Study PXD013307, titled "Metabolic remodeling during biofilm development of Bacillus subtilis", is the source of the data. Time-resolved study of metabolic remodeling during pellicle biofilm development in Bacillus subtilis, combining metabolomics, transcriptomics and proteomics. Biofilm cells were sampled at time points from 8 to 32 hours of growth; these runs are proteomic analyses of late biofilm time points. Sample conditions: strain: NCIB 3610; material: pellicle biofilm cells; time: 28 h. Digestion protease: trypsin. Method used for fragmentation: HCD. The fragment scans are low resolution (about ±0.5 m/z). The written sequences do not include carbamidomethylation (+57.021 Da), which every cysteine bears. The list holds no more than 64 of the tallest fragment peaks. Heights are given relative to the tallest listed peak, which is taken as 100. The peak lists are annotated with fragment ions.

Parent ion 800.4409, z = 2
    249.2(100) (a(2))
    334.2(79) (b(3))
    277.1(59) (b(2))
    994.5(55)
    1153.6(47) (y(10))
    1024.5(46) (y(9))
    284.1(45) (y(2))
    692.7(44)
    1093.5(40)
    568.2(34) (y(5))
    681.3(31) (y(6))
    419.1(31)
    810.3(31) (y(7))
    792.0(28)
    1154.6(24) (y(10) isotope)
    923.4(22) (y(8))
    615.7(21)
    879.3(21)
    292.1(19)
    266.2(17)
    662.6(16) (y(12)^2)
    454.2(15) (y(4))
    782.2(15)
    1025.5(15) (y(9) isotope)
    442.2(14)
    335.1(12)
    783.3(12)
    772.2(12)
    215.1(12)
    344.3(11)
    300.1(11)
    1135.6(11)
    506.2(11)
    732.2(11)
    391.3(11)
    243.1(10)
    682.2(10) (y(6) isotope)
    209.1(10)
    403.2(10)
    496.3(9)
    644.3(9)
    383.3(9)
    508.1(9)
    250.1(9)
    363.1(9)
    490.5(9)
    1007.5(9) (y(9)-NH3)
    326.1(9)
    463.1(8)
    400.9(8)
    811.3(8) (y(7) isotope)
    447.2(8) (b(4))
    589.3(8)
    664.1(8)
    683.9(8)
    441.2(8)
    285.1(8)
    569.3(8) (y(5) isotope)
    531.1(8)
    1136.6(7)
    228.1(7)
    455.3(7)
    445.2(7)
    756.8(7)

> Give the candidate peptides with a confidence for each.
YLGIETLEINGIHK, 99%

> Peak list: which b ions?
b2, b3 and b4.

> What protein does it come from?
Transcription-repair-coupling factor (mfd, P37474), residues 516 to 529.